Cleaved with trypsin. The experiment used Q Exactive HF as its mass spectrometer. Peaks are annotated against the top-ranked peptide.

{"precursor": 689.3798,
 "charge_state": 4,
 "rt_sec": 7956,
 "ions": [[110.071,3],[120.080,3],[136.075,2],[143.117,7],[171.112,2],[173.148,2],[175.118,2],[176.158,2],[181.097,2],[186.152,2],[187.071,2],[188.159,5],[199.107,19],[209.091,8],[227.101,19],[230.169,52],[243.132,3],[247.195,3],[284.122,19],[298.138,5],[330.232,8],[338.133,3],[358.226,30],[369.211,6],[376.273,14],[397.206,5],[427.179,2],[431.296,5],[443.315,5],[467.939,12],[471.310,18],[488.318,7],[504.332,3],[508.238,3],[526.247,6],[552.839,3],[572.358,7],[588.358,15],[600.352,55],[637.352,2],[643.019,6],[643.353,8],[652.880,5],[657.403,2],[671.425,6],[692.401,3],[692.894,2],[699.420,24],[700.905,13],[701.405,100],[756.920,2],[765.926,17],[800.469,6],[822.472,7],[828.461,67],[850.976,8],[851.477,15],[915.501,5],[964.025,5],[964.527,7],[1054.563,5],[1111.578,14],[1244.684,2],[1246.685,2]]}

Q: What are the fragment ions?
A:
ion	m/z
y8^2	701.405
b5	828.461
b3	600.352
tag ion	230.169
b1	358.226
b4	699.420
internal-EP	227.101
internal-PEG	284.122
internal-EP-CO	199.107
b2	471.310
y9^2	765.926
y6^2	588.358
y11^2 iso1	851.477
y1	376.273
b8	1111.578
y8^3	467.939
a1	330.232
y11^2	850.976
internal-EP-H2O	209.091
y13^3 iso1	643.353
y4^2	488.318
a3	572.358
y13^2 iso1	964.527
internal-GL-CO	143.117
y10^2	822.472
a4	671.425
a5	800.469
internal-PEGLE	526.247
y13^3	643.019
internal-PEA	298.138
y13^2	964.025
internal-PEGL	397.206
y12^2	915.501
y7^2	652.880
b7	1054.563
y3^2	431.296
a2	443.315
y5^2	552.839
internal-LE	243.132
y8-H2O^2	692.401
y2	504.332
internal-GL	171.112
internal-EG	187.071
internal-EPEA	427.179
y8-NH3^2	692.894
y9-H2O^2	756.920

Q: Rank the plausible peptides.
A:
1. (tmt)-QLEVEPEGLEPEAENK(tmt)QK(tmt) - 99%

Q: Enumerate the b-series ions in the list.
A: b1, b2, b3, b4, b5, b7 and b8.